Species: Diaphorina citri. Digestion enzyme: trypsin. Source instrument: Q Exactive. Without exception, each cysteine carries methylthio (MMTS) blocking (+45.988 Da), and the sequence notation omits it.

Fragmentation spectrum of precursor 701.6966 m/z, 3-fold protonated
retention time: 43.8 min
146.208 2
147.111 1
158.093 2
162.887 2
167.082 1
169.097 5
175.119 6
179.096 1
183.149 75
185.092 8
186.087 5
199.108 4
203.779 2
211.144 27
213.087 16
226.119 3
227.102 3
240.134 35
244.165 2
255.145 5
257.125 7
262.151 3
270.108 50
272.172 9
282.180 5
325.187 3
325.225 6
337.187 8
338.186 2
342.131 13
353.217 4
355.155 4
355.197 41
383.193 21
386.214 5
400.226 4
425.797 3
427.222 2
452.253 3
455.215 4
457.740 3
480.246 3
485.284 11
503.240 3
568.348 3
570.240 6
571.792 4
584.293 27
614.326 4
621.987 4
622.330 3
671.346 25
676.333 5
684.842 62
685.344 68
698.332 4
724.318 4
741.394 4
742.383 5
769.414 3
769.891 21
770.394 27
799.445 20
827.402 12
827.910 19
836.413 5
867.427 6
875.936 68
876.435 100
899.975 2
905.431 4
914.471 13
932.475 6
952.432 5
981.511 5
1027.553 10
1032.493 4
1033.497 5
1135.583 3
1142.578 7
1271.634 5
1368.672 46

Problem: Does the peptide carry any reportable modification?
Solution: No, nothing to report.

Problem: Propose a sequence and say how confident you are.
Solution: AAPLPDGLPEDIDKGEVNPR
Confidence in the match: near certain, 99%
Close rivals: nothing close

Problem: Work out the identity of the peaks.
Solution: y1-NH3+ 158.093; y1+ 175.119; b3+ 240.134; y2-NH3+ 255.145; int. PDG 270.108; y2+ 272.172; int. APL 282.180; a4+ 325.225; int. PED 342.131; b4+ 353.217; int. LPDG 383.193; y3+ 386.214; y7++ 400.226; int. LPED 455.215; y8++ 457.740; int. PLPDG 480.246; y4+ 485.284; int. PEDID 570.240; y10++ 571.792; y5+ 614.326; y17+++ 621.987; y6+ 671.346; y12-NH3++ 676.333; y12++ 684.842; y12++ isotope 685.344; int. PEDIDK 698.332; y13++ 741.394; y14++ 769.891; y14++ isotope 770.394; y7+ 799.445; y15++ 827.402; y15++ isotope 827.910; y16-NH3++ 867.427; y16++ 875.936; y16++ isotope 876.435; y8+ 914.471; y17++ 932.475; y9+ 1027.553; y10+ 1142.578; y11+ 1271.634; y12+ 1368.672